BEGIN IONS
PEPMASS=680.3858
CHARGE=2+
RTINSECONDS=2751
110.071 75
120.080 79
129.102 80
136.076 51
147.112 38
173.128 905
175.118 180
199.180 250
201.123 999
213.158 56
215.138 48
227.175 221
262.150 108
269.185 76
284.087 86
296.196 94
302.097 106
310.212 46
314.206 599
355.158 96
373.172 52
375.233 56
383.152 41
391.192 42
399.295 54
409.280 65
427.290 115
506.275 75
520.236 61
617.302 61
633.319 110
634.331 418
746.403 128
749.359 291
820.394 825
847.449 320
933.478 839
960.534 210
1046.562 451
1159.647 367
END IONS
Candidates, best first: {"TVLLLADQMISR": "very high"}
Formula: C59H106N16O18S
Calculated monoisotopic mass: 1358.7592 Da
Explained intensity: 80%
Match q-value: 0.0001
Residues whose order the peaks leave open: T1-V2
Peaks accounted for:
ion	m/z
a2+	173.128
y1+	175.118
int LL-CO	199.180
b2+	201.123
int VL	213.158
int LL	227.175
y2+	262.150
b3-H2O+	296.196
b3+	314.206
y3+	375.233
a4+	399.295
b4-H2O+	409.280
b4+	427.290
y4+	506.275
y5-NH3+	617.302
y5+	634.331
y6+	749.359
y7+	820.394
y8+	933.478
y9+	1046.562
y10+	1159.647
Likely interfering peptide: EGDVLTLLESER, 2+, precursor 680.85. Ions: b3+ 302.097, y3+ 391.192, y4+ 520.236, y5+ 633.319, y6+ 746.403, y7+ 847.449, y8+ 960.534

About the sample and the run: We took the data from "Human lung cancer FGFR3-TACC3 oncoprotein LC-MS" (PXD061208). Taxon: Homo sapiens. Recorded for this sample: strain: A549; material: cell lysate immunoprecipitate; genotype: FGFR3 overexpression; extract: anti-FLAG immunoprecipitation. The proteins were cleaved with trypsin. Spectra were acquired by HCD fragmentation; the instrument was Orbitrap Exploris 480.